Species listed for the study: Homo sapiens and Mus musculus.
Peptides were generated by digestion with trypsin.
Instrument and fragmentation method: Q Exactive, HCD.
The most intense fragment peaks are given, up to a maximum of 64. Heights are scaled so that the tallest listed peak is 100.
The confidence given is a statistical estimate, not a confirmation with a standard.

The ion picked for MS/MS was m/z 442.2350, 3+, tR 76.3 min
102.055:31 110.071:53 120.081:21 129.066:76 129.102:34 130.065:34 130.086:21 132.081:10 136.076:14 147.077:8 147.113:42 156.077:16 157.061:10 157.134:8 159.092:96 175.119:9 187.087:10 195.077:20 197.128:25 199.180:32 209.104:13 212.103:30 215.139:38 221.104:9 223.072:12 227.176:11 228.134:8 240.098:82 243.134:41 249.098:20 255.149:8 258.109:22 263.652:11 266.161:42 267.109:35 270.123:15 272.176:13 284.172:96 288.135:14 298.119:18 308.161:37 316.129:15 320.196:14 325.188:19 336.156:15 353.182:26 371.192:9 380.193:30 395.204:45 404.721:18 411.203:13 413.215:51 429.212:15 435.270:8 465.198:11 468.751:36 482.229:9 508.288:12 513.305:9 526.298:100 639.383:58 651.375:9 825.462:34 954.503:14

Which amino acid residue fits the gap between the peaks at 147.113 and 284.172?
The gap equals 137.059 and corresponds to histidine (H), which has a residue mass of 137.059.

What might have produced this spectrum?
EQIEWLIEHK - 99%

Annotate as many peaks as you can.
102.055 is a1 | 110.071 is Imm-H | 129.102 is y1-H2O | 130.086 is y1-NH3 | 147.113 is y1 | 159.092 is Imm-W | 199.180 is internal-LI-CO | 215.139 is internal-IE-CO | 227.176 is internal-LI | 240.098 is b2-H2O | 243.134 is internal-IE | 249.098 is internal-EH-H2O | 258.109 is b2 | 263.652 is y4(2+) | 266.161 is y2-H2O | 267.109 is internal-EH | 284.172 is y2 | 288.135 is internal-EW-CO | 298.119 is internal-EW-H2O | 316.129 is internal-EW | 320.196 is y5(2+) | 353.182 is b3-H2O | 371.192 is b3 | 380.193 is internal-IEH | 395.204 is y3-H2O | 404.721 is y6-NH3(2+) | 411.203 is internal-IEW-H2O | 413.215 is y3 | 429.212 is internal-IEW | 468.751 is y7-H2O(2+) | 482.229 is b4-H2O | 508.288 is y4-H2O | 526.298 is y4 | 639.383 is y5 | 825.462 is y6 | 954.503 is y7

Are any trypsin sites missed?
Zero missed sites.

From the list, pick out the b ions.
b2 and b3.